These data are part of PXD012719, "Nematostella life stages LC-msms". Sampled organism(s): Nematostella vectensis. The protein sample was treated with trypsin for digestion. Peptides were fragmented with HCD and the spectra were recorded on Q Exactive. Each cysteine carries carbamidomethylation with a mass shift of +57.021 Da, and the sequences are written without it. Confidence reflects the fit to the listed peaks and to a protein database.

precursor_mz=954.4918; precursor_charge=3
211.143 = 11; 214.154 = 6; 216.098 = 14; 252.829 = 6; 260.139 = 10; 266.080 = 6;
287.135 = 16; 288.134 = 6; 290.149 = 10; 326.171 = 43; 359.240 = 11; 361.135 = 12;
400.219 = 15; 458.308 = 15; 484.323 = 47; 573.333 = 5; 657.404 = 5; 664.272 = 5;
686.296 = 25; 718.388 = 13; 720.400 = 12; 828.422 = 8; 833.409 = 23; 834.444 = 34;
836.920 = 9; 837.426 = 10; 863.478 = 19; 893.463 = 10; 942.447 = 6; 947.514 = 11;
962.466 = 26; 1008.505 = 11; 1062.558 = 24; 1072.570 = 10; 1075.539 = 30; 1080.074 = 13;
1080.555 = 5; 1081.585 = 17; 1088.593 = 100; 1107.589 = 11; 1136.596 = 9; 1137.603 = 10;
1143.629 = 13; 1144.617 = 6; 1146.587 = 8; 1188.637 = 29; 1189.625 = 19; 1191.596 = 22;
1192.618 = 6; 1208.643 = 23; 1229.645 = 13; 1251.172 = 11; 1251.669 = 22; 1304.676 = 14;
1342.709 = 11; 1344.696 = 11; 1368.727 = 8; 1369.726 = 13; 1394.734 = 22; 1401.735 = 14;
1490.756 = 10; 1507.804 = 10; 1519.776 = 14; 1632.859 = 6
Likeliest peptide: STGDPLDPPVHLLSQLEDINFDAVLR
Confidence: fairly confident, 90%
Molecular formula: C127H201N33O42
Calculated mass: 2860.4607 Da
Backbone bonds with an ion: 12 of 25
Taxon: Nematostella vectensis
Neutral mass: 2860.454 Da
Fragment matches:
326.171 → internal DPL
361.135 → b4+
458.308 → y4+
573.333 → y5+
657.404 → internal PPVHLL
686.296 → b7+
720.400 → y6+
834.444 → y7+
947.514 → y8+
1062.558 → y9+
1080.074 → y19-NH3++
1088.593 → y19++
1137.603 → y20-NH3++
1191.596 → y10+
1251.172 → y22++
1251.669 → y22++ isotope
1304.676 → y11+
1342.709 → b13+
1519.776 → y13+
1632.859 → y14+